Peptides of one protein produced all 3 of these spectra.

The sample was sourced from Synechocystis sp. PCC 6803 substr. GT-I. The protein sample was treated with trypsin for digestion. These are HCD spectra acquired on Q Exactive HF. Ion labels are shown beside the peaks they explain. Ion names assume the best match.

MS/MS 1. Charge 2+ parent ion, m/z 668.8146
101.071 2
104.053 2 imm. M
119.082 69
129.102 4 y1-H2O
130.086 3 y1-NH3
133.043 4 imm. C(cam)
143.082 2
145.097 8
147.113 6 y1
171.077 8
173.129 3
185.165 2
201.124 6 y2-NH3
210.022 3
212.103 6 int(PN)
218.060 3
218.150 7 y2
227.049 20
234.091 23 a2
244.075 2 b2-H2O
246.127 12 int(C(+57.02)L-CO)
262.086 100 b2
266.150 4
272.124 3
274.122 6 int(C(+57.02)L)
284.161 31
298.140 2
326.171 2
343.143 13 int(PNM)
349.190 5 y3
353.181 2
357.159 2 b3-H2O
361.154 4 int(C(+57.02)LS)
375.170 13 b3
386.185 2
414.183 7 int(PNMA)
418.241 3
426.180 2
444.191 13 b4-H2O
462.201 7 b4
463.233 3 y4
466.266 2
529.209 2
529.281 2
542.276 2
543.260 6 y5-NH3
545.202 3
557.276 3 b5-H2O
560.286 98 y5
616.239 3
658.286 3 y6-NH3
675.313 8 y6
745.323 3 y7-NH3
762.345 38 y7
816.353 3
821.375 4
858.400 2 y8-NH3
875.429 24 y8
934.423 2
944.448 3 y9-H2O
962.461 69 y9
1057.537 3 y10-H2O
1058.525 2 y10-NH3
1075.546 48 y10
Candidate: TC(+57.02)LSLSDPNMAK (high, 99%)

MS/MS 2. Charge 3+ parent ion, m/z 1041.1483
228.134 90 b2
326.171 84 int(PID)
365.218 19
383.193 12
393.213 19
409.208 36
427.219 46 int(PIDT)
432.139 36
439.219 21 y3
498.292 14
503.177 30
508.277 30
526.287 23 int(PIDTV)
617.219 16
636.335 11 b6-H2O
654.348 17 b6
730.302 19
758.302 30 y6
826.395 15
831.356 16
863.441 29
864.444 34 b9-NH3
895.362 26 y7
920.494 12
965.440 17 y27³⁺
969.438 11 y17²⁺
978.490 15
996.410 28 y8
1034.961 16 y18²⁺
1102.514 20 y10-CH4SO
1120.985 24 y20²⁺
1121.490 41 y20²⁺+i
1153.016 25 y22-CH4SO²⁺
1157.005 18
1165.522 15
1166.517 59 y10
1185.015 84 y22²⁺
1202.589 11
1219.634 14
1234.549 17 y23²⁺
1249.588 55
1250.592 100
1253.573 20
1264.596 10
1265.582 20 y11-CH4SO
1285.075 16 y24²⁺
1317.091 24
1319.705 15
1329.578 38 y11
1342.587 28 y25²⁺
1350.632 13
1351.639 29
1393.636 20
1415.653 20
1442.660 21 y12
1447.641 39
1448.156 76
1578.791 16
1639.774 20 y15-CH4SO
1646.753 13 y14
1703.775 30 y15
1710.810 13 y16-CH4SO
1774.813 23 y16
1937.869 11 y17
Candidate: VQPIDTVGAGDMYAGGFLYGLTHGM(+15.99)DYEK (high, 99%)

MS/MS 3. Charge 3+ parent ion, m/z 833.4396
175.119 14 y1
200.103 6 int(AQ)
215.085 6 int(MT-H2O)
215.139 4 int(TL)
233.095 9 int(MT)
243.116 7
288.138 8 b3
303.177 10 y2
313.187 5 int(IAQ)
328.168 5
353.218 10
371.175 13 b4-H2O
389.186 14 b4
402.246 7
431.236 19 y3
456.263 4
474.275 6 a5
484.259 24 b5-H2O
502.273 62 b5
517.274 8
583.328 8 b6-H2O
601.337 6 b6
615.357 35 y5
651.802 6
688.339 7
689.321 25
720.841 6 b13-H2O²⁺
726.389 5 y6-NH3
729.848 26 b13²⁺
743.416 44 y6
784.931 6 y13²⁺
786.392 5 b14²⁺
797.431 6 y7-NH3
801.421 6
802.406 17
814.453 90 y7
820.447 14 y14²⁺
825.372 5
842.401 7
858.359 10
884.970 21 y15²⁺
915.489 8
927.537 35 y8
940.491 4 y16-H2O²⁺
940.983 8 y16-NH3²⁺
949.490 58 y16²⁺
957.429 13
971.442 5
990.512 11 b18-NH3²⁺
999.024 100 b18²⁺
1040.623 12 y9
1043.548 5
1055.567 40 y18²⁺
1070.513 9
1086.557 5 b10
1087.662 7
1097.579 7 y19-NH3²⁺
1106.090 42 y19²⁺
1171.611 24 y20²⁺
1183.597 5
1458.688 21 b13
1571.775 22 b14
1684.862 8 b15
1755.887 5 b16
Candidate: GVMTLVEEARENELIAQLAQQR (high, 99%)
Probable co-eluting peptide: NSAGNEVAVTC(+57.02)EVQQLLGDNQVR, charge 3, m/z 834.41; its peaks: y3 (402.246), y6 (688.339), y7 (801.421), b9 (842.401)

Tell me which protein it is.
Uncharacterized sugar kinase slr0537 (slr0537, Q55480).

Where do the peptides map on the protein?
GVMTLVEEARENELIAQLAQQR (34-55), TCLSLSDPNMAK (187-198), VQPIDTVGAGDMYAGGFLYGLTHGMDYEK (270-298).

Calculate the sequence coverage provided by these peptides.
The coverage comes to 63 of 333 residues, or 19%.